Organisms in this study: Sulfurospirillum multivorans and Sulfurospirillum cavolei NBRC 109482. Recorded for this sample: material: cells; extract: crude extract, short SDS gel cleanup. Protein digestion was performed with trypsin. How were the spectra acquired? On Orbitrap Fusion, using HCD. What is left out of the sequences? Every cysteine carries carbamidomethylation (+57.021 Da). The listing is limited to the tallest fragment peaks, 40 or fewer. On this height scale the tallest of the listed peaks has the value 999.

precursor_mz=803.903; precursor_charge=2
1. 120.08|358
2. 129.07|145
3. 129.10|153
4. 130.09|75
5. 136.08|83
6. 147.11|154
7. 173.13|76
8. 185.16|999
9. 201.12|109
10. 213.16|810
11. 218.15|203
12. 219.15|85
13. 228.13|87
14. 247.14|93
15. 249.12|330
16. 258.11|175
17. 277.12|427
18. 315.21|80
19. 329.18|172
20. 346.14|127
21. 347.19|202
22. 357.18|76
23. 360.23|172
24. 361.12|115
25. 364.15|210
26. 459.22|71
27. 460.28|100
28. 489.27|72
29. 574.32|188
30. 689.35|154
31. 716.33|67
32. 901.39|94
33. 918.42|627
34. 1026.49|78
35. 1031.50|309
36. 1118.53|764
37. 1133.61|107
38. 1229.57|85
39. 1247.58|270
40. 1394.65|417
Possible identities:
* IVFESLNDDNIEAK, 99%
Elemental formula: C70H111N17O26
Calculated mass: 1605.7886 Da
Matched intensity: 89%
Species: Sulfurospirillum multivorans
Precursor neutral mass: 1605.791 Da
Order taken from the database: I1-V2, N7-D8
Annotation:
1. 120.08|358 [imm(F)]
2. 129.07|145 [?]
3. 129.10|153 [y1-H2O]
4. 130.09|75 [y1-NH3]
5. 136.08|83 [?]
6. 147.11|154 [y1]
7. 173.13|76 [?]
8. 185.16|999 [a2]
9. 201.12|109 [y2-NH3]
10. 213.16|810 [b2]
11. 218.15|203 [y2]
12. 219.15|85 [int VF-CO]
13. 228.13|87 [int LN]
14. 247.14|93 [int VF]
15. 249.12|330 [int FE-CO]
16. 258.11|175 [?]
17. 277.12|427 [int FE]
18. 315.21|80 [?]
19. 329.18|172 [y3-H2O]
20. 346.14|127 [int FES-H2O]
21. 347.19|202 [y3]
22. 357.18|76 [int NIE]
23. 360.23|172 [b3]
24. 361.12|115 [?]
25. 364.15|210 [int FES]
26. 459.22|71 [?]
27. 460.28|100 [y4]
28. 489.27|72 [b4]
29. 574.32|188 [y5]
30. 689.35|154 [y6]
31. 716.33|67 [?]
32. 901.39|94 [y8-NH3]
33. 918.42|627 [y8]
34. 1026.49|78 [?]
35. 1031.50|309 [y9]
36. 1118.53|764 [y10]
37. 1133.61|107 [?]
38. 1229.57|85 [y11-H2O]
39. 1247.58|270 [y11]
40. 1394.65|417 [y12]